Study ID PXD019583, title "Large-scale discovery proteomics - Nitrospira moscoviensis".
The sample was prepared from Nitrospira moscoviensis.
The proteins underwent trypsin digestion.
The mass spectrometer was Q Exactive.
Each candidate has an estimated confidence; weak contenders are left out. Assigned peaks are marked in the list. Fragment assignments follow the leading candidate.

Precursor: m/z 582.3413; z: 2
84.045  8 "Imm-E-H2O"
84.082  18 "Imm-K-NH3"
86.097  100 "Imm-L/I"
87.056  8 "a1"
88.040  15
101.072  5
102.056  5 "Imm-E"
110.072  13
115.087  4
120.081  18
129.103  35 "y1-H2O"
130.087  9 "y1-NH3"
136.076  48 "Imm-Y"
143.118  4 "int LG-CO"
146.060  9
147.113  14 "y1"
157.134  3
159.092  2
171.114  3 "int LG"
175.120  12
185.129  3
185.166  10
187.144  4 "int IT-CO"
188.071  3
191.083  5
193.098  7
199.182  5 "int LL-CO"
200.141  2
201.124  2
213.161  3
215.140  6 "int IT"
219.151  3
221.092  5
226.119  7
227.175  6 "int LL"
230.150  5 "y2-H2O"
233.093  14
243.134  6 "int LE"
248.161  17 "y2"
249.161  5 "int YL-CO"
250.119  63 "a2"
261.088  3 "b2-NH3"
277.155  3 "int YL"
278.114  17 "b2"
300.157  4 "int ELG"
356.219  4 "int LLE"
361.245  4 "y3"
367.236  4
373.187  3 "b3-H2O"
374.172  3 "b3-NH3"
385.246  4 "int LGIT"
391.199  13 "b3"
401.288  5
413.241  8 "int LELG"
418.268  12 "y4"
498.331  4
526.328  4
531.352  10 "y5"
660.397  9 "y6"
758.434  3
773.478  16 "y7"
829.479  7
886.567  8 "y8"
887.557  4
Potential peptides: {"NYLLELGITK": "near certain"}
Mods: none
Formula: C54H90N12O16
Calculated mass: 1162.6598 Da
Explained intensity: 74%
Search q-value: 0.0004
Source protein: Peptidoglycan-associated lipoprotein (pal, A0A0K2GBE8)
Protein positions: 155-164
Protein's organism: Nitrospira moscoviensis